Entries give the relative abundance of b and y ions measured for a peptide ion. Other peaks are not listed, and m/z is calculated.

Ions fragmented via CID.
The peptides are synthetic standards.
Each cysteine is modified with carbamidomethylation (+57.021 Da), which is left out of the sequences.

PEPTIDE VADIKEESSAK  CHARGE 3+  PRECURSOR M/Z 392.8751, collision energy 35
  171.113 1600 b2
  286.140 800 b3
  446.243 3701 y8^2+
  503.756 9799 y9^2+
  539.275 9999 y10^2+
  650.299 300 y6

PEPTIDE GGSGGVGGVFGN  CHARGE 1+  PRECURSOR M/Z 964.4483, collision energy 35
  337.151 233 y3
  415.194 1395 b6
  436.219 1163 y4
  493.241 2790 y5
  529.237 1860 b8
  550.262 6513 y6
  628.305 3257 b9
  649.330 3952 y7
  706.352 4882 y8
  775.373 2790 b10
  832.395 9999 b11
  850.405 5346 y10

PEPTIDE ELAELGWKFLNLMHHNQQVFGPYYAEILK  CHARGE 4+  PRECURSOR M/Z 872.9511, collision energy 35
  314.171 100 b3
  373.281 100 y3
  443.214 100 b4
  498.774 2900 y8^2+
  502.324 200 y4
  527.284 1300 y9^2+
  537.785 200 b9^2+
  556.298 100 b5
  573.361 700 y5
  600.819 1500 y10^2+
  613.319 200 b6
  645.330 200 b16^3+
  650.353 200 y11^2+
  688.016 1200 b17^3+
  714.382 200 y12^2+
  730.038 200 y18^3+
  730.702 5297 b18^3+
  736.424 1300 y6
  763.725 9999 b19^3+
  768.053 200 y19^3+
  773.410 100 b13^2+
  778.411 300 y13^2+
  799.398 200 b7
  805.747 300 y20^3+
  812.748 2300 b20^3+
  831.755 4399 b21^3+
  835.433 300 y14^2+
  841.940 100 b14^2+
  854.770 1300 y21^3+
  864.106 600 b22^3+
  897.469 300 y22^3+
  899.487 800 y7
  903.962 200 y15^2+
  910.469 700 b15^2+
  918.460 400 b23^3+
  927.493 300 b8
  959.495 1100 y23^3+
  967.491 300 b16^2+
  972.492 1100 y16^2+
  978.502 2199 y24^3+
  996.540 3798 y8
  1016.197 1500 y25^3+
  1031.520 1000 b17^2+
  1038.012 500 y17^2+
  1039.508 1000 b26^3+
  1053.562 5200 y9
  1059.211 1500 y26^3+
  1074.562 100 b9
  1077.202 1200 b27^3+
  1082.890 3601 y27^3+
  1094.554 300 y18^2+
  1095.549 600 b18^2+
  1114.897 400 b28^3+
  1120.585 200 y28^3+
  1145.083 2400 b19^2+
  1151.576 600 y19^2+
  1187.646 200 b10
  1200.630 4599 y10
  1208.118 200 y20^2+
  1218.618 1600 b20^2+
  1247.128 2800 b21^2+
  1281.652 100 y21^2+
  1299.698 500 y11
  1301.689 200 b11

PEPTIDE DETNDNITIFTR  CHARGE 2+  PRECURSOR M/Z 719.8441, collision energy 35
  245.077 300 b2
  276.167 900 y2
  346.124 700 b3
  423.235 9999 y3
  432.751 100 y7^2+
  460.167 1500 b4
  490.264 500 y8^2+
  536.319 3200 y4
  547.285 1000 y9^2+
  575.194 1899 b5
  597.809 6801 y10^2+
  637.367 8500 y5
  662.331 2700 y11^2+
  689.237 3100 b6
  750.451 2199 y6
  802.321 2900 b7
  864.494 1500 y7
  903.369 2199 b8
  979.521 4499 y8
  1016.453 3899 b9
  1093.564 1800 y9
  1163.521 1200 b10
  1194.611 1000 y10
  1264.569 700 b11

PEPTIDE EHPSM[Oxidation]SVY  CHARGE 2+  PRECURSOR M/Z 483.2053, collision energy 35
  182.081 5600 y1
  226.100 100 b4^2+
  267.109 300 b2
  281.150 300 y2
  343.134 200 b6^2+
  368.182 300 y3
  392.668 3798 b7^2+
  418.684 100 y7^2+
  451.194 1200 b4
  598.229 400 b5
  685.261 600 b6
  699.302 600 y6
  784.329 9999 b7
  836.361 400 y7

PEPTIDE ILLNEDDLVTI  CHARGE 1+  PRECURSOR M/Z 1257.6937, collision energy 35
  454.302 100 b4
  583.345 200 b5
  698.372 300 b6
  813.399 1100 b7
  918.441 200 y8
  926.483 2199 b8
  1025.551 9999 b9
  1031.526 200 y9
  1126.599 2400 b10
  1144.610 100 y10

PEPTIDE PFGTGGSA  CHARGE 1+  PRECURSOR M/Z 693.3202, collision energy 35
  245.128 6498 b2
  291.130 250 y4
  302.150 2250 b3
  392.178 3750 y5
  403.198 7001 b4
  449.199 9999 y6
  460.219 2250 b5
  517.241 3000 b6
  596.267 6498 y7
  604.273 5000 b7